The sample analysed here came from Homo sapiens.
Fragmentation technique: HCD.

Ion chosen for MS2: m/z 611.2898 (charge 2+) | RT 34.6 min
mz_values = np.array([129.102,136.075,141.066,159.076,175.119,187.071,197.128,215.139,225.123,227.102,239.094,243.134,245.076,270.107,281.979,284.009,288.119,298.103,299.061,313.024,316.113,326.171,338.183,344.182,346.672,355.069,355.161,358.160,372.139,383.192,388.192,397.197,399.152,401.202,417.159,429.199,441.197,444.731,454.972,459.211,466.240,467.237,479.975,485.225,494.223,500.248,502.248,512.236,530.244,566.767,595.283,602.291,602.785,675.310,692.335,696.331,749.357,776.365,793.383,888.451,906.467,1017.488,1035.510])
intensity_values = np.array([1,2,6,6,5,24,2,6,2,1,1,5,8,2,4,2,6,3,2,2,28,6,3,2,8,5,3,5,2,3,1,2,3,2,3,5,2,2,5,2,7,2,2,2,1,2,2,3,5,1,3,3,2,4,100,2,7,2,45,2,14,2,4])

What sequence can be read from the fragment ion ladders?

The neutral mass is 1220.565 Da for the 2+ precursor at m/z 611.2898.

y ladder, starting at 19.018 for water plus a proton, read from the C-terminus:
y1 175.119: +156.101 = R
y2 338.183: +163.064 = Y
y3 466.240: +128.057 = Q
y4 595.283: +129.043 = E
y5 692.335: +97.052 = P
y6 793.383: +101.048 = T
y7 906.467: +113.084 = L/I
y8 1035.510: +129.043 = E
Delta (MH+ - last y): 186.06 = possibly W, or A + D, or E + G (order not shown)

Stepping through the b ions from the N-terminus, beginning from a proton (1.007):
b? 187.071: +186.064 = possibly W, or A + D, or E + G (order not shown)
b? 316.113: +129.042 = E
b? 429.199: +113.086 = L/I
b? 530.244: +101.045 = T

Result: [gap 186.064]ELTPEQYR, incomplete where a mass is shown. Any L could be I.

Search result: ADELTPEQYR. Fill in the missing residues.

186.064 = AD (calculated 186.064)
Calculated mass 1220.567 Da; observed 1220.565 Da.

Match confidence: very high, 99%
Marked peaks:
136.08,immonium Y
159.08,a_2
175.12,y_1
187.07,b_2
197.13,int LT-H2O
215.14,int LT
225.12,int EL-H2O
227.10,int PE
243.13,int EL
245.08,int DE
288.12,a_3
298.10,b_3-H2O
316.11,b_3
326.17,int ELT-H2O
338.18,y_2
344.18,int ELT
346.67,y_5²⁺
355.16,int PEQ
358.16,int DEL
388.19,y_6-H2O²⁺
397.20,y_6²⁺
401.20,a_4
429.20,b_4
444.73,y_7-H2O²⁺
459.21,int DELT
466.24,y_3
502.25,a_5
512.24,b_5-H2O
530.24,b_5
566.77,y_9-H2O²⁺
595.28,y_4
602.29,p-H2O²⁺
675.31,y_5-NH3
692.34,y_5
793.38,y_6
888.45,y_7-H2O
906.47,y_7
1035.51,y_8